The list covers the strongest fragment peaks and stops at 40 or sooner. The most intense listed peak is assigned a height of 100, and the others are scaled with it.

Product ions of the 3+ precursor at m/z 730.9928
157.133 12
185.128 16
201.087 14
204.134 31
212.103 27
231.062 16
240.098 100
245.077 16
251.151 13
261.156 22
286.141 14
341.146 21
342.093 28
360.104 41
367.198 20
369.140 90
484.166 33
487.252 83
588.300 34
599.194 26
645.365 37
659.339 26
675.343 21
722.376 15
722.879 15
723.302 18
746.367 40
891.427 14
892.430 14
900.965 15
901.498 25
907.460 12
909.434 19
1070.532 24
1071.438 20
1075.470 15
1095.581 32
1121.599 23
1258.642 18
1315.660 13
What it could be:
1) FPYTTQM[+15.9949]EGPNYSATPEGK[+57.0215]	long shot
Precursor neutral mass: 2189.957 Da
Assigned peaks: 204.13 y1, 261.16 y2, 286.14 y5-NH3 2+, 487.25 y4, 588.30 y5, 659.34 y6, 746.37 y7, 891.43 y8-H2O, 892.43 y8-H2O 13C, 909.43 y8, 1071.44 b9

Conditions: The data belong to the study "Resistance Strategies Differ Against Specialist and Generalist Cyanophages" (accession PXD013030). Experimental condition: organism: Synechococcus; treatment: cyanophage infection. The proteins were cleaved with trypsin. Recorded with HCD fragmentation (instrument: Q Exactive).